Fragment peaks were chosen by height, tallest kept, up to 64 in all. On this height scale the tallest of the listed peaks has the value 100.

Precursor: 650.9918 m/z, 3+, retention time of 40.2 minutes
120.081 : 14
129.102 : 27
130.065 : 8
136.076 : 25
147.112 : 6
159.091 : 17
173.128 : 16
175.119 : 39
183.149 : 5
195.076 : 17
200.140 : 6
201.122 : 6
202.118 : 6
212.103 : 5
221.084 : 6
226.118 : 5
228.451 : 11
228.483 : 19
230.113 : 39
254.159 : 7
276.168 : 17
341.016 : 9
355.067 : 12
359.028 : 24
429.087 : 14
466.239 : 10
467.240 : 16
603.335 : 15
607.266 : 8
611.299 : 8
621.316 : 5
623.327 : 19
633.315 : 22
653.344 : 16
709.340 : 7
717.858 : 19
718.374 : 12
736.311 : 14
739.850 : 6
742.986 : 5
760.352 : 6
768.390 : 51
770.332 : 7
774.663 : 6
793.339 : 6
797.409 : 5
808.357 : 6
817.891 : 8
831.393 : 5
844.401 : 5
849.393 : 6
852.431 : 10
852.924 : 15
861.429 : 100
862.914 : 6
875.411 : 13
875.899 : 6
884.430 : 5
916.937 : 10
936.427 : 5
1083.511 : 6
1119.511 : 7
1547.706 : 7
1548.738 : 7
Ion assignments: 120.081 is immonium F; 136.076 is immonium Y; 159.091 is immonium W; 175.119 is y1; 202.118 is a2; 212.103 is b2-18; 230.113 is b2; 603.335 is y4; 653.344 is y10^2; 717.858 is y11^2; 768.390 is y12^2; 852.431 is y13-18^2; 861.429 is y13^2; 916.937 is y14-17^2
Peptide matches:
* TQWTEFNGIRDYHKR [0.99]
Molecular formula: C87H127N27O25; Theoretical neutral mass: 1949.9496 Da; Precursor error: +2.0 ppm; Cleavages seen: 6 of 14; Source protein: Inactive ubiquitin thioesterase OTULINL (OTULINL, Q9NUU6); Taxon: Homo sapiens; Order not fixed by the main ion series: T1-Q2, F6-D11, Y12-K14

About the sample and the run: The sample was obtained from Homo sapiens. The sample: strain: HEK-293T; material: nuclear extract; extract: mNeonGreen-Trap immunoprecipitation. The digest was prepared with trypsin. Acquisition: HCD on Orbitrap Exploris 480.